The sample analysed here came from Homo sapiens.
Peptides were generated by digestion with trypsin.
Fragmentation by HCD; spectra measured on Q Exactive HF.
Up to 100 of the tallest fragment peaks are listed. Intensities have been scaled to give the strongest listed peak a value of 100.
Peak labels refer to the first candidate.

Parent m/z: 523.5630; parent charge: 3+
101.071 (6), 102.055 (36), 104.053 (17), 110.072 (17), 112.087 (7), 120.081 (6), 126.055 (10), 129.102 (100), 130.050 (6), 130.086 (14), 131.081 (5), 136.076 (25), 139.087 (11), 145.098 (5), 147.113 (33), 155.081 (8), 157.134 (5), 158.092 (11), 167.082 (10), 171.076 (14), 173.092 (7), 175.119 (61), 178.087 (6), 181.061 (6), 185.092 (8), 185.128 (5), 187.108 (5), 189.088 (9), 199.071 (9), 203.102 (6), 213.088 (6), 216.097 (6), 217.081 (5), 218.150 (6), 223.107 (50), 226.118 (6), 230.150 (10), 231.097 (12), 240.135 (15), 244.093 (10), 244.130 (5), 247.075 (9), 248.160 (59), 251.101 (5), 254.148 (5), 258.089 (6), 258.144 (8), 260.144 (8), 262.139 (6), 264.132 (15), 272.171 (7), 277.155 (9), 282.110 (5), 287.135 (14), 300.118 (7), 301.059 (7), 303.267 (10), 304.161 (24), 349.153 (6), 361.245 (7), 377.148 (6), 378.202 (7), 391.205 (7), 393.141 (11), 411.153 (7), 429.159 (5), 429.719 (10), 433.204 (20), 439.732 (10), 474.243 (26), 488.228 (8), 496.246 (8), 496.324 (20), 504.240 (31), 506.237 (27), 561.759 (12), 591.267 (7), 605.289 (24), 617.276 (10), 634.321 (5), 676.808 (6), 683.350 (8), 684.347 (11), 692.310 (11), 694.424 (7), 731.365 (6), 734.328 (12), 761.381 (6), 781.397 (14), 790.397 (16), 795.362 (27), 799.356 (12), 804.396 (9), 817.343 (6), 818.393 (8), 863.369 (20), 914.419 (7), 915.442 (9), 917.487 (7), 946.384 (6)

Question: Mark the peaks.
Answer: 175.119 -> y1 +R, 304.161 -> y2 +E, 433.204 -> y3 +E, 504.240 -> y4 +A, 605.289 -> y5 +T, 734.328 -> y6 +E, 863.369 -> y7 +E, 496.246 -> y8 2+ +K, 561.759 -> y9 2+ +M, 676.808 -> y11 2+ +TE, 217.081 -> b2 +ES, 158.092 -> y1-NH3, 287.135 -> y2-NH3, 617.276 -> y10-H2O 2+, 199.071 -> b2-H2O, 300.118 -> b3-H2O, 429.159 -> b4-H2O, 817.343 -> b7-H2O, 946.384 -> b8-H2O, 102.055 -> a1, 189.088 -> a2, 104.053 -> immonium M, 112.087 -> immonium R-NH3

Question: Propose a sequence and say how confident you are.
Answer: ESTEMKEETAEER [very high]

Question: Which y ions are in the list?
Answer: y1, y2, y3, y4, y5, y6, y7, y8, y9 and y11.

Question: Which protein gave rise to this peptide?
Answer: E3 ubiquitin-protein ligase RNF123 (RNF123, Q5XPI4), residues 468 to 480.